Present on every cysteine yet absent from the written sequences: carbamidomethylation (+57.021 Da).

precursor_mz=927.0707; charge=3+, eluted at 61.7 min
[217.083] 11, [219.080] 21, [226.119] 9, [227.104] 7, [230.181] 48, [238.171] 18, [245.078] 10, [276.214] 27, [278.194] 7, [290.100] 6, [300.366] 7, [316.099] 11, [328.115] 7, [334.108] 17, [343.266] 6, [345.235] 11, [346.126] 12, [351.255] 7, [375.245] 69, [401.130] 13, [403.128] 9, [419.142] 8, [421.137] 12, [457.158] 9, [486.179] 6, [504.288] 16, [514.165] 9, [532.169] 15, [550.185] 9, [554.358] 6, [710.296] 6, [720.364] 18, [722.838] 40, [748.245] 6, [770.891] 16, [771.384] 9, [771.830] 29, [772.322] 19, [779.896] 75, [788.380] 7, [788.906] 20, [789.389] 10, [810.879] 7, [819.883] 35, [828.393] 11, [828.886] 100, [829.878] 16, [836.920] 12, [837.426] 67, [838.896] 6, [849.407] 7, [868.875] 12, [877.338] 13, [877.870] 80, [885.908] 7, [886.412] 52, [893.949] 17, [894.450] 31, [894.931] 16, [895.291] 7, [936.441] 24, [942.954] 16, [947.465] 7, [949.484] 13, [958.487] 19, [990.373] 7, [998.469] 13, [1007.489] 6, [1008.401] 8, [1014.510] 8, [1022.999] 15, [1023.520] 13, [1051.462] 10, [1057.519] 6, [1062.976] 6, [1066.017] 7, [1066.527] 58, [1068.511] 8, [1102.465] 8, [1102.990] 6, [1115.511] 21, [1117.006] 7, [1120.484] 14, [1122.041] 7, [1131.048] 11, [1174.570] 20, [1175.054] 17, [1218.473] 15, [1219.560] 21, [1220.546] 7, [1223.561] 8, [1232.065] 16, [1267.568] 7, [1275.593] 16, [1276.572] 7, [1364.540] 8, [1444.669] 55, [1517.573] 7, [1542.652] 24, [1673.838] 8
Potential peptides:
1. MSDSESEELPK[Label:2H(4)]PQVS[Phospho]DSESEEPPR[Label:13C(6)] (99%)
Mods: a SILAC label on K11, phosphorylation on S15 and a heavy SILAC label on R24 | Precursor mass error: +2.8 ppm | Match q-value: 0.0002 | From protein: Protein IWS1 homolog (IWS1, Q96ST2) | Location: 208-231 | Taxon: Homo sapiens | Observed mass: 2778.190 Da | Residues the ladder does not order: M1-S2, S6-E7, P10-K11, P12-V14, S19-E20, P23-R24
Identified fragments: [(828.886, "y14-18^2"), (375.245, "y3"), (837.426, "y15-98^2"), (1066.527, "y19-98^2"), (1444.669, "b13-18"), (886.412, "y15^2"), (230.181, "internal PK[Label:2H(4)]"), (722.838, "b13-18^2"), (894.450, "y16-98^2 iso1"), (771.830, "y13^2"), (1542.652, "y13"), (936.441, "y8"), (219.080, "b2"), (1219.560, "b11-18"), (1115.511, "y19^2"), (1174.570, "y21-98^2"), (788.906, "y14-98^2"), (958.487, "y17-98^2"), (720.364, "y6"), (893.949, "y16-98^2"), (334.108, "b3"), (504.288, "y4"), (1275.593, "y23-98^2"), (1232.065, "y22-98^2"), (942.954, "y16^2"), (1218.473, "y10"), (1022.999, "y18-98^2"), (532.169, "b5-18"), (1120.484, "y10-98"), (998.469, "y17-18^2"), (346.126, "internal ESE"), (421.137, "b4"), (217.083, "internal SE"), (316.099, "b3-18"), (1131.048, "y20-98^2"), (1051.462, "y9"), (226.119, "internal PQ"), (550.185, "b5"), (403.128, "b4-18"), (1673.838, "y15-98"), (419.142, "internal SDSE"), (1223.561, "y21^2"), (1008.401, "b9"), (849.407, "y7"), (1220.546, "b11-17"), (328.115, "internal ESE-18"), (278.194, "y2"), (227.104, "internal EP"), (990.373, "b9-18"), (895.291, "b8"), (343.266, "internal LPK[Label:2H(4)]"), (1062.976, "y18-18^2"), (290.100, "internal SDS"), (554.358, "internal PK[Label:2H(4)]PQV"), (1007.489, "y17^2"), (748.245, "b7-18")]

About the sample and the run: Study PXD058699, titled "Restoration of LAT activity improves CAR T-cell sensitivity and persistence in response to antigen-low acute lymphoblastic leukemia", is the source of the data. Taxon: Homo sapiens. Sample details: strain: Jurkat (CD22BBz CAR clone) co-incubated with NALM6; material: cells; time: 15 min co-incubation; extract: phosphopeptides (TiO2 and Fe-NTA enrichment); fraction: high pH fraction 6. The proteins underwent trypsin digestion. These are HCD spectra acquired on Q Exactive HF-X.